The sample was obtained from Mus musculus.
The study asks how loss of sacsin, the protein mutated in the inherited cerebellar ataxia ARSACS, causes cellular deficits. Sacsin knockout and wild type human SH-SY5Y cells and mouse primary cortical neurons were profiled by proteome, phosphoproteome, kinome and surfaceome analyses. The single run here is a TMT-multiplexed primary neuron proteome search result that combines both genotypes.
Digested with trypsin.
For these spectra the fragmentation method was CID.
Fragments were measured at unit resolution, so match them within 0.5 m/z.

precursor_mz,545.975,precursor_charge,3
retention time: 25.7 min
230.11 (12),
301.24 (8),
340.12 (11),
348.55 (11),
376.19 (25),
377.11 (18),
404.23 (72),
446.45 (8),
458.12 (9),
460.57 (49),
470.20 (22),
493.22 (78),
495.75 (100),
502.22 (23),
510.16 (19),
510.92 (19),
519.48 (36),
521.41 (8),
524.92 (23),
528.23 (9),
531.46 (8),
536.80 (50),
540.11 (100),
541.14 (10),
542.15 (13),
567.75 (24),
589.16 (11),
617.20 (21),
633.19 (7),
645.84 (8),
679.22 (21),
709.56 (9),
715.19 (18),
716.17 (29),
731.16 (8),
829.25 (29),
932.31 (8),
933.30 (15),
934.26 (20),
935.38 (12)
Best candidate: [TMT6plex]-ALQHQLVDQQAR, probability 99%
Cleavages seen: 7 of 11; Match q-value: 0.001; From protein: UPF0500 protein C1orf216 homolog (Q8BP99); Species: Mus musculus; Precursor neutral mass: 1634.903 Da
Peak annotations:
b4 2+: 340.12
b5 2+: 404.23
b6 2+: 460.57
y8-H2O 2+: 470.20
y4: 502.22
b7 2+: 510.16
precursor-H2O 3+: 540.11
b3: 542.15
b8 2+: 567.75
y5: 617.20
b4: 679.22
y6: 716.17
b11 2+: 731.16
y7: 829.25